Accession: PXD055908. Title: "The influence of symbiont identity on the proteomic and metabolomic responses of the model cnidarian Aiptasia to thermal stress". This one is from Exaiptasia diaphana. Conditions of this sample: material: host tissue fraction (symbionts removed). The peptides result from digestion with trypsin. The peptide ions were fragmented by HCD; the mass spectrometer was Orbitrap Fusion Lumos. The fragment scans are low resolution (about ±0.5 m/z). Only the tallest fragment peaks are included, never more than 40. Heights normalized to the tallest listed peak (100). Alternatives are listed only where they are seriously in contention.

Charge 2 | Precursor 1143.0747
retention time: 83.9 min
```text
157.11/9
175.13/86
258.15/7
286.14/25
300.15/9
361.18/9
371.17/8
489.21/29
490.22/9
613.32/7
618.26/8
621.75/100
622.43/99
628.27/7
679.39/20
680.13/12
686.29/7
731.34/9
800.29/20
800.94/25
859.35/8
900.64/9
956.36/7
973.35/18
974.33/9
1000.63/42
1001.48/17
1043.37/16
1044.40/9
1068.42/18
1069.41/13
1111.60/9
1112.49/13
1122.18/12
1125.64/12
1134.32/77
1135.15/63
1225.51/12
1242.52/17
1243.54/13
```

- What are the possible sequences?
  VGELSAELEDLRNQLEQADR - firm

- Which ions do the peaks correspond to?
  {"y10++": 621.75, "y1": 175.13, "precursor-H2O++": 1134.32, "y17++": 1000.63, "y4": 489.21, "b3": 286.14, "y11++": 679.39, "y13++": 800.29, "y8": 973.35, "y10": 1242.52, "b10": 1043.37, "y9-NH3": 1112.49, "y10 isotope": 1243.54, "y10-NH3": 1225.51, "y3": 361.18, "y8 isotope": 974.33, "y9-H2O": 1111.60, "y15++": 900.64, "b2": 157.11, "b10 isotope": 1044.40, "y6": 731.34, "y4 isotope": 490.22, "y5": 618.26, "y7": 859.35, "a4": 371.17, "y8-NH3": 956.36, "b7": 686.29, "a3": 258.15}

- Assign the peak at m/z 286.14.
  That peak, m/z 286.14, is b3: the first 3 residues (VGE), charge 1+.